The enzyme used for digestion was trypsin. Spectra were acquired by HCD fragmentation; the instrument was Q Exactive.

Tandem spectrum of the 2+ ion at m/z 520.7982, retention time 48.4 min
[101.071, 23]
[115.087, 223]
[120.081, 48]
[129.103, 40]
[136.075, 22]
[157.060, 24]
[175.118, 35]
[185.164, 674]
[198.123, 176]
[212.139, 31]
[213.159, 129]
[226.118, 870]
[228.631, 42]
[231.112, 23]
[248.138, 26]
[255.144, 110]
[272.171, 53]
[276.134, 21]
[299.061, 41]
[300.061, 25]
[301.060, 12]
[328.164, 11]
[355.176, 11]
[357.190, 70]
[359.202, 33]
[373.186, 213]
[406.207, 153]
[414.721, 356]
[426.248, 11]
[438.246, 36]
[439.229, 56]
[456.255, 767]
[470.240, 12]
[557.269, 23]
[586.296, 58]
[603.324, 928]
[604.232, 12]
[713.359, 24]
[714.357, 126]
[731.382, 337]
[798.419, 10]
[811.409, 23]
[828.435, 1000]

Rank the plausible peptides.
- VIPQFPSPR [0.99]

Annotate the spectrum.
101.071 = imm. Q; 120.081 = imm. F; 175.118 = y1; 185.164 = a2; 198.123 = int PQ-CO; 213.159 = b2; 226.118 = int PQ; 228.631 = y4^2; 248.138 = int QF-CO; 255.144 = y2-NH3; 272.171 = y2; 276.134 = int QF; 357.190 = y6-H2O^2; 359.202 = y3; 373.186 = int PQF; 406.207 = y7-NH3^2; 414.721 = y7^2; 438.246 = y4-H2O; 439.229 = y4-NH3; 456.255 = y4; 470.240 = int PQFP; 557.269 = int PQFPS; 586.296 = y5-NH3; 603.324 = y5; 714.357 = y6-NH3; 731.382 = y6; 811.409 = y7-NH3; 828.435 = y7

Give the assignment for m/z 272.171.
m/z 272.171 is y2: the last 2 residues (PR), charge 1+.

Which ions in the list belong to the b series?
b2.

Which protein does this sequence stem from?
Anastral spindle 2, isoform A (ana2, Q9XZ31), residues 278 to 286.

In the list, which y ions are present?
y1, y2, y3, y4, y5, y6 and y7.